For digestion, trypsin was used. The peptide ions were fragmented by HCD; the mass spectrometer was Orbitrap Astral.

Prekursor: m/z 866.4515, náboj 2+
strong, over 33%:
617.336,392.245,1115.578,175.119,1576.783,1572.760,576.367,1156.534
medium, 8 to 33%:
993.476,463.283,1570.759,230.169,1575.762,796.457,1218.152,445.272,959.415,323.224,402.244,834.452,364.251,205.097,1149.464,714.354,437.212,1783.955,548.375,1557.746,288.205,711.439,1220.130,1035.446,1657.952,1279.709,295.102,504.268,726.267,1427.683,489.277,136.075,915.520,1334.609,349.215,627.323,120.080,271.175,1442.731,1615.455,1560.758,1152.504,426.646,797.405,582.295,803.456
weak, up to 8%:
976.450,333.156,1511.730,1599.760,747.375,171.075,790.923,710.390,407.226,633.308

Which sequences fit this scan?
[TMTpro]-SAIYGFGDQSNLR, probability 0.99

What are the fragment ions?
120.08 = F immonium; 136.08 = Y immonium; 175.12 = y1; 205.10 = int. GF; 271.18 = y2-NH3; 288.21 = y2; 364.25 = a1; 392.25 = b1; 402.24 = y3; 445.27 = b2-H2O; 463.28 = b2; 489.28 = y4; 548.38 = a3; 576.37 = b3; 617.34 = y5; 714.35 = y6-H2O; 796.46 = b5; 976.45 = y9-NH3; 993.48 = y9; 1115.58 = b8; 1156.53 = y10; 1427.68 = b11-NH3